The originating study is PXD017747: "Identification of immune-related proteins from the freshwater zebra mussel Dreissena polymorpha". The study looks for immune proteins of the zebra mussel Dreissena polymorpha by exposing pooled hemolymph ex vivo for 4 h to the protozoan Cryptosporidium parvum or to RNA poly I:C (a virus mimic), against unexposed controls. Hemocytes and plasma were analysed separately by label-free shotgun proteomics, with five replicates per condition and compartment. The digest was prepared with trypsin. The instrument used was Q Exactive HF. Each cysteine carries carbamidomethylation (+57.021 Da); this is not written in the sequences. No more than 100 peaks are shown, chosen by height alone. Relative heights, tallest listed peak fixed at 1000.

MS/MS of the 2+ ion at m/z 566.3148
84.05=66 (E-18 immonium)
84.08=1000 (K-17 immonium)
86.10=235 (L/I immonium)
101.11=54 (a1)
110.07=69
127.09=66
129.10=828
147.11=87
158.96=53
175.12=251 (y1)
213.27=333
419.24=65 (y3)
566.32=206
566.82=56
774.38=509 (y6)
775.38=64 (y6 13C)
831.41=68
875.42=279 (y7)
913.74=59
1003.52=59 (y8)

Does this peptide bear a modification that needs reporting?
No, none to report.

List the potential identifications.
  KKTPEEMLR, 99%

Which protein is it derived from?
Charged multivesicular body protein 2a (DPMN_034033, A0A9D4RLJ9), residues 10 to 18.

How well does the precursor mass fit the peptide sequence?
From the calculated m/z, 566.3132, an error of +2.9 ppm follows.

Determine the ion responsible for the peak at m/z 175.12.
It is y1 at m/z 175.12: the last residue (R), charge 1+.